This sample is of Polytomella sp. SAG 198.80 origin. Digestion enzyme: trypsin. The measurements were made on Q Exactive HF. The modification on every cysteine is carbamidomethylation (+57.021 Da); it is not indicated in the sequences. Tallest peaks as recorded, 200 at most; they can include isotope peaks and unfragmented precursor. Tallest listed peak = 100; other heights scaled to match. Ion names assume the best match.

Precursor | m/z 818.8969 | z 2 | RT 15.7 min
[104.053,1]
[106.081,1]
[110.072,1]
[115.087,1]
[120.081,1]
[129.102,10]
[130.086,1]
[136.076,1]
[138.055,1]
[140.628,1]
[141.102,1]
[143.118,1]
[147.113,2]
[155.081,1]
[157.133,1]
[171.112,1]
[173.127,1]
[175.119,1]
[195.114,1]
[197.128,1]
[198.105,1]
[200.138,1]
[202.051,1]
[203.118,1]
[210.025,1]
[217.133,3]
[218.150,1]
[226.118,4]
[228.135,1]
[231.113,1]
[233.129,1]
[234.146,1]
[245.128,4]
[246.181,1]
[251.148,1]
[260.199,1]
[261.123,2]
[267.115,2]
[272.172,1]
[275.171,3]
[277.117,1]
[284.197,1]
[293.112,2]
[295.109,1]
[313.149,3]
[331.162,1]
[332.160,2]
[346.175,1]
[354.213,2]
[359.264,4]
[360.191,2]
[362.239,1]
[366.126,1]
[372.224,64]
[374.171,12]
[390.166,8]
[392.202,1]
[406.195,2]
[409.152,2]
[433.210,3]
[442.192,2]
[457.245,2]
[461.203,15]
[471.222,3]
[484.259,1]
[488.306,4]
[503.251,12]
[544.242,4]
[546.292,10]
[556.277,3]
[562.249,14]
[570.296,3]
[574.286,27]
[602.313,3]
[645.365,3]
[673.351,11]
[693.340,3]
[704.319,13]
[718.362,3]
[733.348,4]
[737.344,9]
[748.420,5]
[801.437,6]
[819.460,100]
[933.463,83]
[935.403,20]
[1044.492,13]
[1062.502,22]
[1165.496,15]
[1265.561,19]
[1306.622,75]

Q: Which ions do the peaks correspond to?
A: 147.113 -> y(1) +K; 218.150 -> y(2) +A; 275.171 -> y(3) +G; 372.224 -> y(4) +P; 574.286 -> y(6) +SD; 737.344 -> y(7) +Y; 933.463 -> y(9) +PV; 1062.502 -> y(10) +E; 1306.622 -> y(12) +PF; 331.162 -> b(3) +SDK; 704.319 -> b(6) +PFE; 1265.561 -> b(11); 129.102 -> y(1)-H2O; 130.086 -> y(1)-NH3; 200.138 -> y(2)-H2O; 354.213 -> y(4)-H2O; 556.277 -> y(6)-H2O; 1044.492 -> y(10)-H2O; 313.149 -> b(3)-H2O; 155.081 -> internal PG; 197.128 -> internal PV; 217.133 -> internal PF-CO; 226.118 -> internal PGA; 245.128 -> internal PF; 277.117 -> internal FE; 360.191 -> internal PVY; 366.126 -> internal YSD; 374.171 -> internal PFE; 471.222 -> internal PFEP; 562.249 -> internal PVYSD; 120.081 -> Imm-F; 136.076 -> Imm-Y

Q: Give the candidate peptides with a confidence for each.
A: SDKPFEPVYSDPGAK, probability 0.99